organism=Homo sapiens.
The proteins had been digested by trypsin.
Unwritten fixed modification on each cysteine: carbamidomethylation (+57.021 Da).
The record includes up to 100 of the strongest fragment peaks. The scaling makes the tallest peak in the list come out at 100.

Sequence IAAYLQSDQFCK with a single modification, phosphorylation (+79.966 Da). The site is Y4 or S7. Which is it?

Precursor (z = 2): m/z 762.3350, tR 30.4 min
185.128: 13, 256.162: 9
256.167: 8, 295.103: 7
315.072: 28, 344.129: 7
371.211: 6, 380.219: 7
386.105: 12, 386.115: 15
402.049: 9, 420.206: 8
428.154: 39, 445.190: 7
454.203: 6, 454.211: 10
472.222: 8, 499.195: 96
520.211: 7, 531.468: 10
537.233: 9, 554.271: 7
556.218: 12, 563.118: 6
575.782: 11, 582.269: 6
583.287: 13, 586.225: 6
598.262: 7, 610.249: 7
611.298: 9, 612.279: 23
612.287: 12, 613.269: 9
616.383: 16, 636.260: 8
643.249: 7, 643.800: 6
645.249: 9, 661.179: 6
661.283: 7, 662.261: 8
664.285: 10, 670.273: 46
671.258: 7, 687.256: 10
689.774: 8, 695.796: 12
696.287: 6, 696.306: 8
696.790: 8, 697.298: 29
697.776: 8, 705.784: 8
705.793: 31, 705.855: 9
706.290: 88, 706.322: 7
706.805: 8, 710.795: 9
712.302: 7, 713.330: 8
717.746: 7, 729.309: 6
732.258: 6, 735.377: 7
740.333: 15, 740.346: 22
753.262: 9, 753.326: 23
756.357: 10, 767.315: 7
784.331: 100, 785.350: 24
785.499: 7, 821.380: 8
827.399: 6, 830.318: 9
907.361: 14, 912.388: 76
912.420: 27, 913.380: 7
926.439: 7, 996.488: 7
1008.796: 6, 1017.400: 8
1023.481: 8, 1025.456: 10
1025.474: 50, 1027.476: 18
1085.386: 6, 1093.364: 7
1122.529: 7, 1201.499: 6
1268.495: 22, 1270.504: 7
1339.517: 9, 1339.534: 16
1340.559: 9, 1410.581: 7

Compatible with b4+ at 499.195, y6+ at 784.331 and y7+ at 912.388: Y4. Not compatible: S7. IAAY[Phospho]LQSDQFCK, with Y4 as the site.

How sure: 99%
Explained peaks: [(185.13, "b2+"), (256.17, "b3+"), (315.07, "int(AY[Phospho])"), (454.21, "y3+"), (499.20, "b4+"), (556.22, "int(AY[Phospho]LQ)"), (582.27, "y4+"), (612.28, "b5+"), (670.27, "y10++"), (696.79, "y11-H2O++"), (697.30, "y5+"), (705.79, "y11++"), (740.33, "b6+"), (753.33, "p-H2O++"), (784.33, "y6+"), (912.39, "y7+"), (1025.47, "y8+"), (1268.50, "y9+"), (1339.53, "y10+"), (1410.58, "y11+")]